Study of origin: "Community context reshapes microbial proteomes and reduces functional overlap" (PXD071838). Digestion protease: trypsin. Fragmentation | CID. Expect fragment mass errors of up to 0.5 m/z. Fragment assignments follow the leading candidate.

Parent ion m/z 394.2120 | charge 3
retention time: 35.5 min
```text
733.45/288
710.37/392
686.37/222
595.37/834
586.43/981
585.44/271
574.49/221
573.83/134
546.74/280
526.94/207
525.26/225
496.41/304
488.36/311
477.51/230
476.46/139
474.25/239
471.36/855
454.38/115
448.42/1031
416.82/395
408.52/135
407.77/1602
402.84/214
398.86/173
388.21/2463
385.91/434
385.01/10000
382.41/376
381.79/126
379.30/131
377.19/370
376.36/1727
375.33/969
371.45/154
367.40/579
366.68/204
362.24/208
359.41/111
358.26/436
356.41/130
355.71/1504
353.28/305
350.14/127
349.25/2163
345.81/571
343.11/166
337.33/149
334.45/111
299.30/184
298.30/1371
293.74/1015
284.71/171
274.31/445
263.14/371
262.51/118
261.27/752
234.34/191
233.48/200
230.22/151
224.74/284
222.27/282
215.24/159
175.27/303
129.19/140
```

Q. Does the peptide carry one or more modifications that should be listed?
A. No modifications to list.

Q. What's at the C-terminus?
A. Lysine [K].

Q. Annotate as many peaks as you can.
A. 224.74 y4^2, 293.74 b6^2, 298.30 y5^2, 349.25 y3, 350.14 y3 iso1, 355.71 y6^2, 358.26 b4, 359.41 b4 iso1, 367.40 b7^2, 388.21 prec-H2O^3, 407.77 b8-H2O^2, 416.82 b8^2, 448.42 y4, 471.36 b5, 526.94 y10^2, 586.43 b6, 595.37 y5, 710.37 y6, 733.45 b7

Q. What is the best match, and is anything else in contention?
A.
* KAGTIDFVDSK: confident

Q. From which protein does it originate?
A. DNA-directed RNA polymerase subunit beta (rpoB, A0A1M5ZRY5, Butyrivibrio fibrisolvens), residues 708 to 718.